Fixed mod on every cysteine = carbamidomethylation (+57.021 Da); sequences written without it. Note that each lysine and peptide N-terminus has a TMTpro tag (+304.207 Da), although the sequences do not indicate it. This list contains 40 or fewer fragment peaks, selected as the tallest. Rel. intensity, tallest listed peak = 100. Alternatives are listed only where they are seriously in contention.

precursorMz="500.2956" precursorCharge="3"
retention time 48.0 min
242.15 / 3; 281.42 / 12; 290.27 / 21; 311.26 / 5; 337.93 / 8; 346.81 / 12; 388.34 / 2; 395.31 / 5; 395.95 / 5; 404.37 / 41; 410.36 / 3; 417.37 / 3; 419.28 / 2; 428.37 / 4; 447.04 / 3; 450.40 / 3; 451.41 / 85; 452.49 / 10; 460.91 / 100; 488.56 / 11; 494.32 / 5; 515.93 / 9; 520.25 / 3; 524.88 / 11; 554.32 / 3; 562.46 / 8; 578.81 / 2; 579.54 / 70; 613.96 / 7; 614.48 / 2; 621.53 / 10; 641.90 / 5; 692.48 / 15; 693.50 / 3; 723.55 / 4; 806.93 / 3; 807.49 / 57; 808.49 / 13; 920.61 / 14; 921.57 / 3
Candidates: {"NTTADLQK": "99%"}
Mods: only the fixed ones; Molecular formula: C52[13C]14H113N13[15N]4O21; Precursor mass error: +0.1 ppm; Share of listed intensity explained: 82%; Source protein: Hepatoma-derived growth factor-related protein 3 (Hdgfl3, Q9JMG7); Measured neutral mass: 1497.865 Da; Residues the ladder does not order: A4-L6
Assignments:
  290.27 y2++
  337.93 b4-H2O++
  346.81 b4++ or y3++
  404.37 y4++ or b5++
  419.28 b1
  451.41 y1
  452.49 y1 iso1
  460.91 b6++
  515.93 b7-H2O++
  520.25 b2
  524.88 b7++
  562.46 y2-NH3
  579.54 y2
  621.53 b3
  692.48 b4 or y3
  807.49 b5 or y4
  920.61 b6
  921.57 b6 iso1

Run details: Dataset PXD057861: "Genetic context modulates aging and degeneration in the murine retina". Organism(s): Mus musculus. Proteomics part of a multi-omics study of retinal aging across nine genetically diverse mouse strains (C57BL/6J, 129S1/SvImJ, NZO/HlLtJ, WSB/EiJ, CAST/EiJ, PWK/PhJ, NOD/ShiLtJ, A/J, BALB/cJ) at 4, 12 and 18+ months in both sexes. Retinal samples were randomized into TMTpro 16-plex multiplexes with a pooled carrier channel, so each run mixes strains and ages. Sample details: material: retina; mixed conditions: nine mouse strains at 4, 12 and 18 months, both sexes, plus pooled carrier channel. Proteins were digested with trypsin. MS/MS on Orbitrap Eclipse, fragmentation by CID. Fragment tolerance: 0.5 m/z.